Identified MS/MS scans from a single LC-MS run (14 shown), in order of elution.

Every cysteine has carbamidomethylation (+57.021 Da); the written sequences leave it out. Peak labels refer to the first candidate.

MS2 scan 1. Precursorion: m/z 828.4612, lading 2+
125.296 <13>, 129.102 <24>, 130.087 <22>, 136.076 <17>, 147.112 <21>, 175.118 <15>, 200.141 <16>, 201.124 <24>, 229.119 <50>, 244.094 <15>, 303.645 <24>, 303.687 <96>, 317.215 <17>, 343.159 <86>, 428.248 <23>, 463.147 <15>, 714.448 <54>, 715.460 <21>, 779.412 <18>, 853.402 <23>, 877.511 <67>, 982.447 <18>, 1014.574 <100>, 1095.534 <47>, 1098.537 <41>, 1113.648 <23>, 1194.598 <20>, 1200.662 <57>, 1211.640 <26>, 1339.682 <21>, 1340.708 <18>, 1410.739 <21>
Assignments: 147.112 is y1 +K; 317.215 is y3 +AV; 714.448 is y7; 877.511 is y8 +Y; 1014.574 is y9 +H; 1113.648 is y10 +V; 1200.662 is y11 +S; 229.119 is b2 +VE; 343.159 is b3 +N; 779.412 is b7; 1098.537 is b10 +YGV; 1211.640 is b11 +I; 1339.682 is b12 +Q; 1410.739 is b13 +A; 129.102 is y1-H2O; 130.087 is y1-NH3; 428.248 is y4-NH3; 982.447 is b9-NH3; 1194.598 is b11-NH3; 201.124 is a2; 244.094 is EN internal; 136.076 is imm(Y)
First choice: VENLSVHYGVIQAVK
ID confidence: 99%

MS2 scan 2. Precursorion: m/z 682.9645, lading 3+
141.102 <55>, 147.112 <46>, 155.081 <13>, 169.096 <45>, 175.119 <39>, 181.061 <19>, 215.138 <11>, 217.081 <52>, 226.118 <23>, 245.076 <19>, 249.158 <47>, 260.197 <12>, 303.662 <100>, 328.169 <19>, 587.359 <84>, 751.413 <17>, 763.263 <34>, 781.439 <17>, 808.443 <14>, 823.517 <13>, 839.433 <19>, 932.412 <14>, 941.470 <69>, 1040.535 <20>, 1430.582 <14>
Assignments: 147.112 is y1 +K; 260.197 is y2 +I; 587.359 is y5 +PMV; 781.439 is y7 +GH; 941.470 is y8 +C; 1040.535 is y9 +V; 245.076 is b2 +DE; 217.081 is a2; 226.118 is PAG internal; 328.169 is PMV internal
First choice: DEPAGFDCDVCGHPMVIK
ID confidence: 90%

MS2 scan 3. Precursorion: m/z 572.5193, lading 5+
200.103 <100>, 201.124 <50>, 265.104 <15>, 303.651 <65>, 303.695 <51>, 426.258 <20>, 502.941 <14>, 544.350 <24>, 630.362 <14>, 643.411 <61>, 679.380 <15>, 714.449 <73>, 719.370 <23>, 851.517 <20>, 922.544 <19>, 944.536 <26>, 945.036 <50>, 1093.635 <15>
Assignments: 544.350 is y6; 643.411 is y7 +V; 714.449 is y8 +A; 851.517 is y9 +H; 426.258 is y9^2; 922.544 is y10 +A; 944.536 is y19^2; 201.124 is b2 +SL; 200.103 is AQ internal; 945.036 is y19^2+i
First choice: SLAQIDTKNPDLVNKEAVAHAVGVGAIK
ID confidence: 90%

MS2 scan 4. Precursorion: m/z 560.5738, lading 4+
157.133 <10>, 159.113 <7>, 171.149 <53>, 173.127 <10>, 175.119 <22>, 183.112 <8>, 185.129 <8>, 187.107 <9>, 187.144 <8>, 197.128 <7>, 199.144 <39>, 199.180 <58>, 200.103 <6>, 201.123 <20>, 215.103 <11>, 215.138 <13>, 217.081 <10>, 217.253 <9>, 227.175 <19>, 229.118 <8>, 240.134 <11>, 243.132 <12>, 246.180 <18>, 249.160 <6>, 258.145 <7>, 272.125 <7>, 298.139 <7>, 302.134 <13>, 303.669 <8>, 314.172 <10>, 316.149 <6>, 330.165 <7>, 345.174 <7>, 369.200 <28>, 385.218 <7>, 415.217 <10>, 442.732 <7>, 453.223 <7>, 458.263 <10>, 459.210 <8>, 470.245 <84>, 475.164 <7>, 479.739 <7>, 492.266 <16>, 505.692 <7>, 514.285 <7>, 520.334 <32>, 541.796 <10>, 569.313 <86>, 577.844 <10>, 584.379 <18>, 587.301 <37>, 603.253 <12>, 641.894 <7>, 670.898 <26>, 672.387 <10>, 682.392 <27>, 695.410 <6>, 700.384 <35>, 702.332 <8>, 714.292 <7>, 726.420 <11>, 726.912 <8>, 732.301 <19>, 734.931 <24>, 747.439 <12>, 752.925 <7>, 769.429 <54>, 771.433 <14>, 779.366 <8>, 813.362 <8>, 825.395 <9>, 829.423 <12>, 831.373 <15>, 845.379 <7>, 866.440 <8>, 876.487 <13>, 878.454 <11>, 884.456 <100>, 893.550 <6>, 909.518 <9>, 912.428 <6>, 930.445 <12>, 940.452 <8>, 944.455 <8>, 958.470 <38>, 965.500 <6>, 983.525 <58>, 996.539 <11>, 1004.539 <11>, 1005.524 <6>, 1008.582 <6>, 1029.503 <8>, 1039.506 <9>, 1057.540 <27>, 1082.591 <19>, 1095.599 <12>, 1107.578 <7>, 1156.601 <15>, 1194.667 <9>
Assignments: 246.180 is y2 +VK; 173.127 is y3^2 +V; 520.334 is y9^2; 577.844 is y10^2 +D; 670.898 is y12^2 +SV; 734.931 is y13^2 +Q; 345.174 is b3 +KTD; 458.263 is b4 +I; 587.301 is b5 +E; 700.384 is b6 +I; 771.433 is b7 +A; 726.420 is y13-NH3^2; 672.387 is a6
First choice: KTDIEIAQSVDLRPITNVVK
ID confidence: 90%

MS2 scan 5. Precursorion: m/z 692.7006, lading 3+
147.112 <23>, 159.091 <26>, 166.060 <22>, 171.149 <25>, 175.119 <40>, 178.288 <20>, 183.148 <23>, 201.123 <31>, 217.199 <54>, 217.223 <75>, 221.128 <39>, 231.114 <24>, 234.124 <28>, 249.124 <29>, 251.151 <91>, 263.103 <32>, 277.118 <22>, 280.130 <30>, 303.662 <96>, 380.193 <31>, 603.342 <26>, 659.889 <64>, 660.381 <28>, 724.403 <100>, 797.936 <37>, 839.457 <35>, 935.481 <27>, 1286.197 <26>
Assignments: 280.130 is y2 +FN; 251.151 is b2 +IH; 380.193 is b3 +E; 659.889 is b11^2; 724.403 is b12^2 +E; 797.936 is b13^2 +F; 263.103 is y2-NH3; 839.457 is b14-H2O^2
First choice: IHEKRPLSPLFEFTTFN
ID confidence: 90%

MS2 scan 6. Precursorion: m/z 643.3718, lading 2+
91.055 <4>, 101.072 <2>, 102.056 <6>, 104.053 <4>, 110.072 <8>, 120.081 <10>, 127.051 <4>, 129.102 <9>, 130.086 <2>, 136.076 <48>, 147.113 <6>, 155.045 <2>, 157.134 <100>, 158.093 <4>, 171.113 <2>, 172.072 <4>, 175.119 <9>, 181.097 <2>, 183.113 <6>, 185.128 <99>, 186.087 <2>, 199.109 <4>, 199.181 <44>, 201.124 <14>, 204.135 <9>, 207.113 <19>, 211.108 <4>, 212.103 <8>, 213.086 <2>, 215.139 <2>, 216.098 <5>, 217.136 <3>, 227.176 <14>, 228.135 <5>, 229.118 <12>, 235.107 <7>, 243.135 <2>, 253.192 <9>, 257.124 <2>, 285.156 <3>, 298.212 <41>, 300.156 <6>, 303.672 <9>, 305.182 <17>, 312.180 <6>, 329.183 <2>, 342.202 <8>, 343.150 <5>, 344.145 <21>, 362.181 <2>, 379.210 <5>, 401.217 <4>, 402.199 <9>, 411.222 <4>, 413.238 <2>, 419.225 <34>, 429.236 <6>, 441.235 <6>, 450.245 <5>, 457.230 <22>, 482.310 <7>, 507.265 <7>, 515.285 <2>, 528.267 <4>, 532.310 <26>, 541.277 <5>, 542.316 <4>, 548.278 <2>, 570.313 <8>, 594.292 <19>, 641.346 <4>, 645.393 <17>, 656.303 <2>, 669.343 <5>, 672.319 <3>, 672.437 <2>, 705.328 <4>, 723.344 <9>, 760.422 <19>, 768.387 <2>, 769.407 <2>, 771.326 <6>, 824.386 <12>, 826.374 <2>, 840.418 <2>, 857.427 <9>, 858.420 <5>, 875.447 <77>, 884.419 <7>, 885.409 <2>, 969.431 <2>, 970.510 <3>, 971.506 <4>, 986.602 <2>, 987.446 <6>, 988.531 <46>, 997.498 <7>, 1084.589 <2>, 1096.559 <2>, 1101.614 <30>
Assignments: 147.113 is y1 +K; 204.135 is y2 +G; 305.182 is y3 +T; 419.225 is y4 +N; 532.310 is y5 +L; 645.393 is y6 +I; 760.422 is y7 +D; 875.447 is y8 +D; 988.531 is y9 +I; 1101.614 is y10 +L; 185.128 is b2 +AI; 298.212 is b3 +L; 641.346 is b6 +IDD; 129.102 is y1-H2O; 130.086 is y1-NH3; 401.217 is y4-H2O; 402.199 is y4-NH3; 515.285 is y5-NH3; 858.420 is y8-NH3; 971.506 is y9-NH3; 1084.589 is y10-NH3; 157.134 is a2; 199.181 is IL-CO internal; 201.124 is ID-CO internal; 216.098 is NT internal; 227.176 is IL internal; 228.135 is LN internal; 229.118 is ID internal; 329.183 is LNT internal; 342.202 is LID internal; 344.145 is IDD internal; 457.230 is LIDD internal
First choice: AILIDDILNTGK
ID confidence: 99%
Another precursor seems to contribute: GNPTLEVEVYTESGAFGR, 3+, precursor 642.65. Ions: 172.072 is b2; 175.119 is y1; 379.210 is y3; 450.245 is y4; 507.265 is y5; 723.344 is y7; 824.386 is y8

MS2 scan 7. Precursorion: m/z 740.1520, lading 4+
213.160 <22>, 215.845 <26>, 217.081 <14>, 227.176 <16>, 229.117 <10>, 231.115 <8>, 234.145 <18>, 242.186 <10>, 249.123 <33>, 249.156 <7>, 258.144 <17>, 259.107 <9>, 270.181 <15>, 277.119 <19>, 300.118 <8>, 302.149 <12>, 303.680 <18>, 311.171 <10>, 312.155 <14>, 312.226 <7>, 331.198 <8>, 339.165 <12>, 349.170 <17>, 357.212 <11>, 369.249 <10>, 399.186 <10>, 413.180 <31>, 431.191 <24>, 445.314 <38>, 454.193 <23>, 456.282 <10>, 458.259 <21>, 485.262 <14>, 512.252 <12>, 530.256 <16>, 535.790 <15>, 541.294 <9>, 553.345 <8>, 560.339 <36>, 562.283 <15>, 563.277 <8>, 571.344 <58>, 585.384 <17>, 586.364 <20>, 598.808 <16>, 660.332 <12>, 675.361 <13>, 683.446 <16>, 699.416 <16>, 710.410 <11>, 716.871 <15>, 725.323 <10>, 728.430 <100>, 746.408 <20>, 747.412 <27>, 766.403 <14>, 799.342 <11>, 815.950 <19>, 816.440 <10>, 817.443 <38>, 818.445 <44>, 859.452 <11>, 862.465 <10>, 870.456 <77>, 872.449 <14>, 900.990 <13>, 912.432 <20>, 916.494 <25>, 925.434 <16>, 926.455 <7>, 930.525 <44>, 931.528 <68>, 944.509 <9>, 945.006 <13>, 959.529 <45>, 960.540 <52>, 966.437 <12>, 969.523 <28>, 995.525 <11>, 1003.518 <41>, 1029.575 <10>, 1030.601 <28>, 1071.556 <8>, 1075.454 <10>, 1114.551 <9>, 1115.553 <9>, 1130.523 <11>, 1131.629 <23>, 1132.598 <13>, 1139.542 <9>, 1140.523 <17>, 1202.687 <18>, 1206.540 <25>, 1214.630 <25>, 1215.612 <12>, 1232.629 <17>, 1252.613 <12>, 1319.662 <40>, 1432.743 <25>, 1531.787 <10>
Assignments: 445.314 is y4; 560.339 is y5 +D; 728.430 is y7 +PA; 916.494 is y9 +GM; 1003.518 is y10 +S; 1232.629 is y12 +TQ; 1319.662 is y13 +S; 660.332 is y13^2; 1432.743 is y14 +L; 716.871 is y14^2; 1531.787 is y15 +V; 766.403 is y15^2; 815.950 is y16^2 +V; 900.990 is y18^2 +GI; 944.509 is y19^2 +S; 217.081 is b2 +DT; 458.259 is b4 +LK; 571.344 is b5 +I; 870.456 is b8 +PSD; 969.523 is b9 +V; 485.262 is b9^2; 535.790 is b10^2 +T; 1214.630 is b12 +SG; 242.186 is y2-H2O; 710.410 is y7-H2O; 1114.551 is y11-NH3; 1215.612 is y12-NH3; 312.155 is b3-H2O; 598.808 is b12-H2O^2; 258.144 is SGI internal; 270.181 is GIV internal; 300.118 is PSD internal; 312.226 is IVV internal; 357.212 is SGIV internal; 369.249 is GIVV internal; 399.186 is PSDV internal; 945.006 is y19^2+i; 1115.553 is y11-NH3+i
First choice: DTLKIPSDVTSGIVVLSTQSGMPADGKLK
ID confidence: 99%
Another precursor seems to contribute: EFATVLAALNVDSK, 2+, precursor 739.40. Ions: 234.145 is y2; 277.119 is b2; 349.170 is y3; 562.283 is y5; 675.361 is y6; 817.443 is y8; 930.525 is y9

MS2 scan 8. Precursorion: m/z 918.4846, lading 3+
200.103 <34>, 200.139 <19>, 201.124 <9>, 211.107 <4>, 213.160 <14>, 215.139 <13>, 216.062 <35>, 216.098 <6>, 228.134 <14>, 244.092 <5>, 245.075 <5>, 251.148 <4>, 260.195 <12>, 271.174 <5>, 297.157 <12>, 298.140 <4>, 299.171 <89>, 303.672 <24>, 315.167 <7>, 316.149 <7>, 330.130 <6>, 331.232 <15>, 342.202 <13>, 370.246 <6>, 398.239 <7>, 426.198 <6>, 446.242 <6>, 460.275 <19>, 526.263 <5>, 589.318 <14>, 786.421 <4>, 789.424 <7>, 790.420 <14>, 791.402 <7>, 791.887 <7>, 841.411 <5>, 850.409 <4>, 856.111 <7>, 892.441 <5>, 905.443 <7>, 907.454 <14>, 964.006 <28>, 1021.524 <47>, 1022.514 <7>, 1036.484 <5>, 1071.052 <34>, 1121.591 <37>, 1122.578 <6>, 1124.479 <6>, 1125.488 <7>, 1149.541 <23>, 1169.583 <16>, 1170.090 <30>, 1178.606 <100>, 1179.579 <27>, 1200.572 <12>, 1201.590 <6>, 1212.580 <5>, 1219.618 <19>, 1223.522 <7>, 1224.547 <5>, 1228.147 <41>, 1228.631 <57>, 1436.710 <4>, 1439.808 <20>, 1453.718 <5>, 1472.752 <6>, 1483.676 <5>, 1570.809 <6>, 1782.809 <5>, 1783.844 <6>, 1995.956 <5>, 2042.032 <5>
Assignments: 260.195 is y2 +IK; 331.232 is y3 +A; 460.275 is y4 +E; 589.318 is y5 +E; 907.454 is y15^2; 964.006 is y16^2 +I; 2042.032 is y17 +D; 1021.524 is y17^2; 1071.052 is y18^2 +V; 1121.591 is y19^2 +T; 1178.606 is y20^2 +N; 1228.147 is y21^2 +V; 299.171 is b3 +VAQ; 398.239 is b4 +V; 1169.583 is y20-H2O^2; 1170.090 is y20-NH3^2; 1219.618 is y21-NH3^2; 271.174 is a3; 370.246 is a4; 200.103 is AQ internal; 200.139 is QV-CO internal; 201.124 is TV internal; 213.160 is VL internal; 216.098 is NT internal; 228.134 is QV internal; 244.092 is NE internal; 297.157 is VNT-H2O internal; 298.140 is TVD-H2O internal; 315.167 is VNT internal; 316.149 is TVD internal; 330.130 is EEA internal; 342.202 is EVL internal
First choice: VAQVNTVDINEVLERQNEIEEAIK
ID confidence: 90%

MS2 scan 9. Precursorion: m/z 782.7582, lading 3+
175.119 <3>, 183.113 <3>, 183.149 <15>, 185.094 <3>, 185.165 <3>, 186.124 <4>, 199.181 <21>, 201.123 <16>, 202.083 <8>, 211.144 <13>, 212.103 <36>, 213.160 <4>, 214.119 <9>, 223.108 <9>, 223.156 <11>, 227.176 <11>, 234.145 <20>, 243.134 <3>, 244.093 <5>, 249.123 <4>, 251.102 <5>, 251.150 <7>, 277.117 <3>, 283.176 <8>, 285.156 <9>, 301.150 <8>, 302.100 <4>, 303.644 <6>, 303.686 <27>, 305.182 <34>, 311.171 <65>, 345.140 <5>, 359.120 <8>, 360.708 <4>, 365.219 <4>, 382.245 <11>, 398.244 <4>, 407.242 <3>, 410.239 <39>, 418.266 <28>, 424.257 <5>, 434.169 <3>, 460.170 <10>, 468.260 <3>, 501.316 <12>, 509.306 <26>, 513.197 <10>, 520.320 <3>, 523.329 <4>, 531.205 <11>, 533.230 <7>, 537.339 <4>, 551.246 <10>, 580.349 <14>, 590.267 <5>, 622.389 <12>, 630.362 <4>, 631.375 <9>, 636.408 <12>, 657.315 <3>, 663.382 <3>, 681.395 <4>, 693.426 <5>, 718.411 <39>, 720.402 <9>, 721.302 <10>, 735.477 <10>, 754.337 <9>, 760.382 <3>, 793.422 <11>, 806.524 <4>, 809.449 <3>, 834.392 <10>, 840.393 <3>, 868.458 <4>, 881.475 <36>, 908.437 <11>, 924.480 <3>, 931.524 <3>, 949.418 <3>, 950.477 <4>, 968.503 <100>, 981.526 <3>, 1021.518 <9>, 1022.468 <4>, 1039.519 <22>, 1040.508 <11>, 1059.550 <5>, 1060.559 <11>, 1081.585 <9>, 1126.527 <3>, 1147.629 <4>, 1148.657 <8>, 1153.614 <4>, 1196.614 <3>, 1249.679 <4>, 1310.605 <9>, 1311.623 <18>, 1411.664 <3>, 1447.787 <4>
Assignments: 234.145 is y2 +SK; 305.182 is y3 +A; 418.266 is y4 +I; 631.375 is y6 +NV; 718.411 is y7 +S; 881.475 is y8 +Y; 968.503 is y9 +S; 1081.585 is y10 +I; 1196.614 is y11 +D; 1060.559 is y21^2; 227.176 is b2 +IL; 537.339 is b5 +PNV; 636.408 is b6 +V; 735.477 is b7 +V; 201.123 is y4-NH3^2; 1447.787 is b15-H2O; 199.181 is a2; 244.093 is GAD internal; 301.150 is SNV internal; 302.100 is ADD internal; 311.171 is PNV internal; 345.140 is TGAD internal; 359.120 is GADD internal; 410.239 is PNVV internal; 424.257 is LPNV internal; 509.306 is PNVVV internal; 580.349 is PNVVVA internal
First choice: ILPNVVVATGADDISYSNVIASK
ID confidence: 99%

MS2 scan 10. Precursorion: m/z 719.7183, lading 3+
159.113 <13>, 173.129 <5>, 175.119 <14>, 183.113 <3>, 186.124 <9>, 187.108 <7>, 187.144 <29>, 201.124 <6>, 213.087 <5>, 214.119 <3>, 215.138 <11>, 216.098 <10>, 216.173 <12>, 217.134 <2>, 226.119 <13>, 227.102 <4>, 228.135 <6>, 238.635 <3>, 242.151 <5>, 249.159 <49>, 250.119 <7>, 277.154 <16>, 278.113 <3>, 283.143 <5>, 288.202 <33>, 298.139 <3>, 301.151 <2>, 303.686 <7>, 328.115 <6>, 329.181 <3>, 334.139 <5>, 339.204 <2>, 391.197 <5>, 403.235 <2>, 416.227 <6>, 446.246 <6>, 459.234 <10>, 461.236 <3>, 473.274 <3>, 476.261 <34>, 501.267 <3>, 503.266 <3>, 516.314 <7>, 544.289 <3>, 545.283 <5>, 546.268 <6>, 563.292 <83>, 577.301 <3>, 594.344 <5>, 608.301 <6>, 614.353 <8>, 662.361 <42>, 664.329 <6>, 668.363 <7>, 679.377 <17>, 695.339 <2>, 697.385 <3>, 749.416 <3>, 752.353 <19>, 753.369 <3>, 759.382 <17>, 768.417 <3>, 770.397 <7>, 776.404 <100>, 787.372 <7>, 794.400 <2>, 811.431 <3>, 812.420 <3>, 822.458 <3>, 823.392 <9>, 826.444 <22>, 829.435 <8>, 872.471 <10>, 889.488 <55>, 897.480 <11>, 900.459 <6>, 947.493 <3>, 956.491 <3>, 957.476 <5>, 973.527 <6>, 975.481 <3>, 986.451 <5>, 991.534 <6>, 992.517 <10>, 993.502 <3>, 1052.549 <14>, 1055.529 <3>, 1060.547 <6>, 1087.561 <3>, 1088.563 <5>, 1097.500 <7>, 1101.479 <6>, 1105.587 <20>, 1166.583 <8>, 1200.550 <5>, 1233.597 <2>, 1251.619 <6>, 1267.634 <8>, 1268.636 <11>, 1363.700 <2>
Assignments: 175.119 is y1 +R; 476.261 is y4 +PFG; 238.635 is y4^2; 563.292 is y5 +S; 662.361 is y6 +V; 776.404 is y7 +N; 889.488 is y8 +L; 1052.549 is y9 +Y; 1166.583 is y10 +N; 1267.634 is y11 +T; 277.154 is b2 +YI; 577.301 is b5 +GKD; 664.329 is b6 +S; 1105.587 is b10; 459.234 is y4-NH3; 545.283 is y5-H2O; 546.268 is y5-NH3; 759.382 is y7-NH3; 973.527 is b9-H2O; 1088.563 is b10-NH3; 544.289 is b10-H2O^2; 1251.619 is b11-NH3; 249.159 is a2; 159.113 is VS-CO internal; 173.129 is SI-CO internal; 183.113 is SI-H2O internal; 186.124 is GK internal; 187.108 is VS internal; 187.144 is LT-CO internal; 201.124 is SI internal; 214.119 is NV internal; 215.138 is LT internal; 216.098 is TN internal; 228.135 is LN internal; 250.119 is NY-CO internal; 278.113 is NY internal; 301.151 is GKD internal; 329.181 is LTN internal; 391.197 is NYL internal; 1268.636 is y11+i
First choice: YIGKDSILTNYLNVSPFGR
ID confidence: 99%

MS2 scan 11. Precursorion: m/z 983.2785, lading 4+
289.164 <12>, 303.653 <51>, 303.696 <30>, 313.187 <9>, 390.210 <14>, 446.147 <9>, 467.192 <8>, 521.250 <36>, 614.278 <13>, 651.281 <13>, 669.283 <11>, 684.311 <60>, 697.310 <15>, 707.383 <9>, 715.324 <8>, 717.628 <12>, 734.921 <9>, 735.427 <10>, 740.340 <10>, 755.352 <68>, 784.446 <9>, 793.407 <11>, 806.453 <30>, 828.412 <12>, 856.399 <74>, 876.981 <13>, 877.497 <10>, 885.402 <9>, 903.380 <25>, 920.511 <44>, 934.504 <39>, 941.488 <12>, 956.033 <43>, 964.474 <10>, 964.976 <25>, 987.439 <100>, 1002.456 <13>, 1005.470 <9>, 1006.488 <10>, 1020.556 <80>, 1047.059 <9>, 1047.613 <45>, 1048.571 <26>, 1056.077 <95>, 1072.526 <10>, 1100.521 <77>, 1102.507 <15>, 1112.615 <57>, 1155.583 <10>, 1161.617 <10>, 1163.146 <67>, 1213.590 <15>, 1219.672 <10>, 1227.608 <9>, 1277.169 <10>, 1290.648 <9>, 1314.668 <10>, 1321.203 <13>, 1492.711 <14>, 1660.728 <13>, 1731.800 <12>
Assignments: 734.921 is y13^2; 784.446 is y14^2 +V; 876.981 is y16^2 +NA; 920.511 is y17^2 +S; 956.033 is y18^2 +A; 1020.556 is y19^2 +E; 1056.077 is y20^2 +A; 1112.615 is y21^2 +L; 1163.146 is y22^2 +T; 1219.672 is y23^2 +I; 1277.169 is y24^2 +D; 313.187 is b3 +VNV; 707.383 is b7; 806.453 is b8 +V; 934.504 is b10 +GA; 1047.613 is b11 +I; 1161.617 is b12 +N; 1492.711 is b15 +ESD; 1047.059 is y20-H2O^2; 735.427 is y13^2+i
First choice: VNVVHSAVGAINESDITLAEASNAVIIGFNVRPTPQAR
ID confidence: 90%
Another precursor seems to contribute: TATYSYYAVPVAGSSDTLLMTAYMTNR, 3+, precursor 983.13. Ions: 289.164 is y2; 390.210 is y3; 521.250 is y4; 684.311 is y5; 755.352 is y6; 856.399 is y7; 987.439 is y8; 1100.521 is y9; 1731.800 is y16

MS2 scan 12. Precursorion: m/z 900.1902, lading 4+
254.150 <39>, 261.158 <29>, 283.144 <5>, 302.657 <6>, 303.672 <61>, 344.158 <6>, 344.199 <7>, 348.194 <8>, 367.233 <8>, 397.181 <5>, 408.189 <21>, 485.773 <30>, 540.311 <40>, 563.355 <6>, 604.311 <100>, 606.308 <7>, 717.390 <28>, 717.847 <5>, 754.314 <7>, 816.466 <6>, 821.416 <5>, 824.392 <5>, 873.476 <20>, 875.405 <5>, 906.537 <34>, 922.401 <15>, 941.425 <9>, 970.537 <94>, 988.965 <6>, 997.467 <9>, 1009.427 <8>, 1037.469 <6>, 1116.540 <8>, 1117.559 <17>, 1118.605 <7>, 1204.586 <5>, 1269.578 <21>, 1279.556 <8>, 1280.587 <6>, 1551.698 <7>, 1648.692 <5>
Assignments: 408.189 is y3 +M[+15.9949]NK; 604.311 is y5 +PV; 302.657 is y5^2; 717.390 is y6 +L; 816.466 is y7 +V; 873.476 is y8 +G; 970.537 is y9 +P; 485.773 is y9^2; 1116.540 is y20^2; 261.158 is b2 +IF; 348.194 is b3 +S; 821.416 is b8; 1269.578 is b12; 1551.698 is b15 +PNA; 997.467 is b19^2; 540.311 is y5-CH4SO; 906.537 is y9-CH4SO; 824.392 is b16-H2O^2; 875.405 is b17-NH3^2; 988.965 is b19-NH3^2; 254.150 is PGV internal; 367.233 is PGVL internal; 397.181 is PNAN internal; 563.355 is PGVLPV internal
First choice: IFSPAPAHFGEDPNANTNIVDWSFPGVLPVM[+15.9949]NK
ID confidence: 90%

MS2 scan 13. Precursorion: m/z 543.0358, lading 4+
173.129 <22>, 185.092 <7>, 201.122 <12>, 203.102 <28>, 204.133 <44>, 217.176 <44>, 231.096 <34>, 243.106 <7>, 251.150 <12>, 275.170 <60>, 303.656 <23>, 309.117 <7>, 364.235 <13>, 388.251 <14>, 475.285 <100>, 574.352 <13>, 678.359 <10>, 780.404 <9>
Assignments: 204.133 is y2 +GK; 275.170 is y3 +A; 388.251 is y4 +L; 475.285 is y5 +S; 574.352 is y6 +V; 231.096 is b2 +TE; 203.102 is a2; 173.129 is TV-CO internal; 201.122 is TV internal; 243.106 is NGA internal; 251.150 is IH internal; 364.235 is LIH internal
First choice: TENGAEILIHIGMDTVSLAGK
ID confidence: 90%

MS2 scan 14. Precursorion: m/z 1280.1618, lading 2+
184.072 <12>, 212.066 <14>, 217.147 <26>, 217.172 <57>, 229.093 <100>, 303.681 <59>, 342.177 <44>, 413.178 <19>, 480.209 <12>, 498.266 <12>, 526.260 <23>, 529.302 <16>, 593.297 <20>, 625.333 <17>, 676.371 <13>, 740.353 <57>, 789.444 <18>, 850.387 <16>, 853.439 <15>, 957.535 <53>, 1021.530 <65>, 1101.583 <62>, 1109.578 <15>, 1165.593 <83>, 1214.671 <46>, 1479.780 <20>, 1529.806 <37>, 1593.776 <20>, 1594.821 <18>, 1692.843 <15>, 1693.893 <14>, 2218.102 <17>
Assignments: 480.209 is y4; 593.297 is y5 +L; 740.353 is y6 +F; 853.439 is y7 +L; 1021.530 is y9 +PA; 1165.593 is y11 +GS; 2218.102 is y21; 1109.578 is y21^2; 229.093 is b2 +NN; 342.177 is b3 +I; 526.260 is b5 +PS; 789.444 is y7-CH4SO; 957.535 is y9-CH4SO; 1101.583 is y11-CH4SO; 1214.671 is y12-CH4SO; 212.066 is b2-NH3; 498.266 is a5; 413.178 is PSNN internal; 625.333 is PSNNLV internal
First choice: NNIPSNNLVDTVIGSPALFLEGM[+15.9949]K
ID confidence: 90%

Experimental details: Sample: Streptococcus mutans serotype C. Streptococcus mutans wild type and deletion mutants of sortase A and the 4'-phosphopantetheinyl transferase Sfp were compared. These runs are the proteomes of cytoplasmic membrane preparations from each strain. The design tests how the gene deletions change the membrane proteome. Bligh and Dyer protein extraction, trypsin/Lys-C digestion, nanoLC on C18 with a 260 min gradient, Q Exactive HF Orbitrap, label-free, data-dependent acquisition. Conditions of this sample: material: cytoplasmic membrane; medium: Terleckyj defined medium; genotype: wild type. Cleaved with trypsin. The experiment used Q Exactive HF as its mass spectrometer.